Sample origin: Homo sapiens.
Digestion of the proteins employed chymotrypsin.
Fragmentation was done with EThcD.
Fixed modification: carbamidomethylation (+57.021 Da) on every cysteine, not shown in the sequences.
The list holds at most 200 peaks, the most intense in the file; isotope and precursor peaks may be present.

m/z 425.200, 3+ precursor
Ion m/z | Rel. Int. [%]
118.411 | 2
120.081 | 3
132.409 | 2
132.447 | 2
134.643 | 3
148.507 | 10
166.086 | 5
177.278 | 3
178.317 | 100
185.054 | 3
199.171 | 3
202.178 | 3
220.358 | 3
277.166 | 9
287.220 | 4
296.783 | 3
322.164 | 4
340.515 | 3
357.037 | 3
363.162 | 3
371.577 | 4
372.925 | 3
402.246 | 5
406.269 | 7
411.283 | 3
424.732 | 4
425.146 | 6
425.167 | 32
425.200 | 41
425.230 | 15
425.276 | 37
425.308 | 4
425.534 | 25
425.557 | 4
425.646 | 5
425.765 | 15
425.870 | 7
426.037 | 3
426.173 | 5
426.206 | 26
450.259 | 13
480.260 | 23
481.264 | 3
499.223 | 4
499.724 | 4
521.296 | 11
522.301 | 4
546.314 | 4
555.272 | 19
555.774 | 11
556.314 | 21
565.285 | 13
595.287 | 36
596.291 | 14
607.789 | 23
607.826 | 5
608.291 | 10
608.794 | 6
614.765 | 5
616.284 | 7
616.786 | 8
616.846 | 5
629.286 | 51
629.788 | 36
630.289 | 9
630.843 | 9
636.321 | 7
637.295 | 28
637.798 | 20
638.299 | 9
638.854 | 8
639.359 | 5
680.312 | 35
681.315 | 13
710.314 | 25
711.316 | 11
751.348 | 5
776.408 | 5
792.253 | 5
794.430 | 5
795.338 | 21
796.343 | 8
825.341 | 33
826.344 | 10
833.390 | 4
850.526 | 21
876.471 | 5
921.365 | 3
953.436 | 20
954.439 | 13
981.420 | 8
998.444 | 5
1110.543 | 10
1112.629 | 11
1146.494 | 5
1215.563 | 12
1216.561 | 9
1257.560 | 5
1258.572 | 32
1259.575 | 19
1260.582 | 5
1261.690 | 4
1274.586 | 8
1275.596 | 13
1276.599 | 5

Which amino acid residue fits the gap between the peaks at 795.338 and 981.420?
Observed 186.082, residue mass 186.079, matched to tryptophan (W).

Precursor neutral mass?
1272.578 Da, i.e. (m/z − 1.00728) × 3.

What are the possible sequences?
IYWDDDKRY
Match confidence: 99%

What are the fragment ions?
499.223,y(7)^2+
322.164,z(2) +RY
450.259,z(3) +K
565.285,z(4) +D
680.312,z(5) +D
795.338,z(6) +D
981.420,z(7) +W
480.260,c(3) +IYW
595.287,c(4) +D
710.314,c(5) +D
825.341,c(6) +D
953.436,c(7) +K
555.272,c(8)^2+ +R
796.343,z(6)+H
425.200,p^3+
637.295,p^2+
481.264,c(3) iso1
499.724,y(7)^2+ iso1
555.774,c(8)^2+ iso1
596.291,c(4) iso1
637.798,p^2+ iso1
638.299,p^2+ iso2
681.315,z(5) iso1
711.316,c(5) iso1
826.344,c(6) iso1
954.439,c(7) iso1

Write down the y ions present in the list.
y7.

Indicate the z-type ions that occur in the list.
z2, z3, z4, z5, z6 and z7.